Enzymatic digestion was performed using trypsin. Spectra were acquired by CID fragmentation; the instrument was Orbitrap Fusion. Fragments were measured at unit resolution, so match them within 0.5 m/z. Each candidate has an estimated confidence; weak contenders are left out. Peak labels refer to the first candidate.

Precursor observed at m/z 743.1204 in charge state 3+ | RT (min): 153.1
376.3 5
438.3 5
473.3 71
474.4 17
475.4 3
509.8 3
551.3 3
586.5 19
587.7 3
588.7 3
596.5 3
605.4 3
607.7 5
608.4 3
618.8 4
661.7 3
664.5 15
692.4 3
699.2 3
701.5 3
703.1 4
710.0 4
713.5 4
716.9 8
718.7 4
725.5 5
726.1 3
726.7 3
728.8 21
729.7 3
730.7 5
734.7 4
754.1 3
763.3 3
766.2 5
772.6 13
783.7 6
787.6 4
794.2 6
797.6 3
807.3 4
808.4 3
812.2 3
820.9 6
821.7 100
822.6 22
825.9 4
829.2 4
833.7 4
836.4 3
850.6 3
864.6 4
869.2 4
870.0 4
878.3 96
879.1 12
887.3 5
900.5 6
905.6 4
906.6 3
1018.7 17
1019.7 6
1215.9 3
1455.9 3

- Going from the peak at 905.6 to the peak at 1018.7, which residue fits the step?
  Observed 113.1, residue mass 113.1, matched to leucine or isoleucine (L/I).

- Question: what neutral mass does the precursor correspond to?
  Applying (m/z − 1.00728) × 3 yields 2226.339 Da.

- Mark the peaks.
  376.3 (y1 +K(tmt)), 473.3 (y2 +P), 586.5 (y3 +L), 772.6 (y4 +W), 900.5 (y5 +Q), 605.4 (y8^2 +PVL), 701.5 (b4), 905.6 (b6 +GF), 1018.7 (b7 +L), 509.8 (b7^2), 664.5 (b10^2 +PVL), 1455.9 (b11 +Q), 728.8 (b11^2), 821.7 (b12^2 +W), 878.3 (b13^2 +L), 474.4 (y2 M+1), 1019.7 (b7 M+1)

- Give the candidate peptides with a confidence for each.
  (tmt)-NMILGFLPVLQWLPK(tmt)
Posterior probability: 0.99

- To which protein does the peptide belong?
  Sulfate transporter (SLC26A2, P50443), residues 87 to 101.